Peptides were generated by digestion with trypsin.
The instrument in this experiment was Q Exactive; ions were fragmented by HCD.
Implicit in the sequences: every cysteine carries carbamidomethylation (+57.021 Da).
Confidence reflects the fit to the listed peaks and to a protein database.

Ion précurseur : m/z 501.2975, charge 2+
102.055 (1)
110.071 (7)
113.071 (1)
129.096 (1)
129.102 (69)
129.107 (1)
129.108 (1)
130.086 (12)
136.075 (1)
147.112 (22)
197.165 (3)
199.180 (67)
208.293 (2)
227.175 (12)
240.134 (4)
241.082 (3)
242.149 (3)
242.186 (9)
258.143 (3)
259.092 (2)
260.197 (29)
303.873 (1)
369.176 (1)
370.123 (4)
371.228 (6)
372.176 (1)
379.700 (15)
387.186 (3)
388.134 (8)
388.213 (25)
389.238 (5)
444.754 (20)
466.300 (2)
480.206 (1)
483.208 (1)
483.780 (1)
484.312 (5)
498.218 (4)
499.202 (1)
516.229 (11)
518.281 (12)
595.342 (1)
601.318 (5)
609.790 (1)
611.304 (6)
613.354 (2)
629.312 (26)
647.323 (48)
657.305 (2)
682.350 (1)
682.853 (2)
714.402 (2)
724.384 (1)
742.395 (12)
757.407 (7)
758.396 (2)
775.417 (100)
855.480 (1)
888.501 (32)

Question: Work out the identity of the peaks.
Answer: 147.112 y1 +K; 260.197 y2 +L; 389.238 y3 +E; 518.281 y4 +E; 647.323 y5 +E; 775.417 y6 +K; 388.213 y6 2+; 888.501 y7 +L; 444.754 y7 2+; 227.175 b2 +LL; 484.312 b4 +KE; 613.354 b5 +E; 742.395 b6 +E; 855.480 b7 +L; 129.102 y1-H2O; 130.086 y1-NH3; 242.186 y2-H2O; 371.228 y3-H2O; 629.312 y5-H2O; 757.407 y6-H2O; 758.396 y6-NH3; 379.700 y6-NH3 2+; 466.300 b4-H2O; 595.342 b5-H2O; 724.384 b6-H2O; 199.180 a2; 714.402 a6; 240.134 internal KE-H2O; 241.082 internal EE-H2O; 258.143 internal KE; 259.092 internal EE; 369.176 internal KEE-H2O; 370.123 internal EEE-H2O; 372.176 internal EEL; 387.186 internal KEE; 388.134 internal EEE; 516.229 internal KEEE; 102.055 E immonium

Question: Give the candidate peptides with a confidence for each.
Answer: LLKEEELK
Certainty: 0.99

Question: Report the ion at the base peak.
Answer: m/z: 775.417 | Ion: y6 | Description: the last 6 residues (KEEELK), charge 1+

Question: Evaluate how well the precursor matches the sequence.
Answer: By calculation the m/z is 501.2975, which means an error of 0.0 ppm.

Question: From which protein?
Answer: Isoform 3 of Dystrobrevin alpha (DTNA, Q9Y4J8-3), residues 552 to 559 (shared; other genes: 3).